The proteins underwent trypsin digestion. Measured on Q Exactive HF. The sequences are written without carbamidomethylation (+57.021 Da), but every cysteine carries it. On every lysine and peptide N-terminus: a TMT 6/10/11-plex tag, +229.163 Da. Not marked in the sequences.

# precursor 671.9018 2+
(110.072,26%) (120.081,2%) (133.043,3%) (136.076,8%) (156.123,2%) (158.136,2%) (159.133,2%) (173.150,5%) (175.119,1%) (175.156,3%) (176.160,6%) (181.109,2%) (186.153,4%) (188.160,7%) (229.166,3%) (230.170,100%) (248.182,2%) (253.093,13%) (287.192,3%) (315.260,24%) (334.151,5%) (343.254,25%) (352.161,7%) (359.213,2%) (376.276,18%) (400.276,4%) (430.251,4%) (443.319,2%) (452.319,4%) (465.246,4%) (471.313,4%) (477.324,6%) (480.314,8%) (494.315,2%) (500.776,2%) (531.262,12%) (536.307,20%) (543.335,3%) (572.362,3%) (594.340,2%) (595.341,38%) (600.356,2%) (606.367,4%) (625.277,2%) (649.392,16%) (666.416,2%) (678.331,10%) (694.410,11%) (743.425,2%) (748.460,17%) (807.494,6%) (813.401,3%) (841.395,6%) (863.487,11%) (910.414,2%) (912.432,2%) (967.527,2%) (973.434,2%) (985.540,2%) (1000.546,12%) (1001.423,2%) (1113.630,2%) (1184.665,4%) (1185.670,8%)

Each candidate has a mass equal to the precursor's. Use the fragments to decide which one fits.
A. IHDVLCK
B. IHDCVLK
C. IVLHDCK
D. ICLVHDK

Choose A, IHDVLCK. Matched ions (b and y): 13 for A, 9 for B, 7 for C and 5 for D.

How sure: 99%
Annotated peaks:
  376.276 y1
  536.307 y2
  649.392 y3
  748.460 y4
  863.487 y5
  1000.546 y6
  500.776 y6++
  343.254 b1
  480.314 b2
  595.341 b3
  694.410 b4
  807.494 b5
  967.527 b6
  315.260 a1
  452.319 a2
  666.416 a4
  253.093 int. HD
  352.161 int. HDV
  465.246 int. HDVL
  110.072 Imm-H
  133.043 Imm-C(cam)
  230.170 tag ion